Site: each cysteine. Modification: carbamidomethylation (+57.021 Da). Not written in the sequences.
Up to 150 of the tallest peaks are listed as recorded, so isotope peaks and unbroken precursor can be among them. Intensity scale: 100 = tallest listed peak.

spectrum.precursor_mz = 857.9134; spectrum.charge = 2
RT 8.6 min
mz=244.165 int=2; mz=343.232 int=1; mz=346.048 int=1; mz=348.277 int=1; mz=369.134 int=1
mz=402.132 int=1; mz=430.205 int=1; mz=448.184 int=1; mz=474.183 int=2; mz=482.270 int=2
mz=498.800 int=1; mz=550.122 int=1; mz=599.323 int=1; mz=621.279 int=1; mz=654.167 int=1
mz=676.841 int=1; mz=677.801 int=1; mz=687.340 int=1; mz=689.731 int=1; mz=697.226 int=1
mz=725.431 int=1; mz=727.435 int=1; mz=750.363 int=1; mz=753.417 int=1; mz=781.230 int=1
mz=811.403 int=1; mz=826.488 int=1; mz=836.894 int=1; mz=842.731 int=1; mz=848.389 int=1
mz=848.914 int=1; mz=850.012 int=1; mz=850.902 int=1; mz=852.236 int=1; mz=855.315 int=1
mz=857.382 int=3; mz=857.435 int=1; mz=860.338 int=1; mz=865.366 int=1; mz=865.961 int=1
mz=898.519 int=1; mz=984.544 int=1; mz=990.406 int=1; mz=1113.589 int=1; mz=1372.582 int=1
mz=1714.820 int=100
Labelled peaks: 244.17 y2, 343.23 y3, 474.18 b4, 676.84 y12-H2O²⁺, 677.80 b12-H2O²⁺, 725.43 y6, 750.36 y13²⁺, 826.49 y7, 848.91 p-H2O²⁺, 984.54 y9, 990.41 b9, 1113.59 y10, 1372.58 b12, 1714.82 p
Likeliest peptide: TNEEQESATRPEVPK
Certainty: fairly high
Mods: none
Error: -2.7 ppm
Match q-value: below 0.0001
Protein match: TonB family protein (Amuc_1864, B2UN67)
Position in protein: 86-100
Species: Akkermansia muciniphila

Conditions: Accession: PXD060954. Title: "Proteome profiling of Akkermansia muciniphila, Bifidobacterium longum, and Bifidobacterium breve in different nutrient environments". The sample derives from Akkermansia muciniphila ATCC BAA-835. Experimental condition: strain: ATCC BAA-835; treatment: monoculture; medium: BHI base medium; material: cell pellet; time: 24 h. Cleaved with trypsin. Recorded on timsTOF Pro.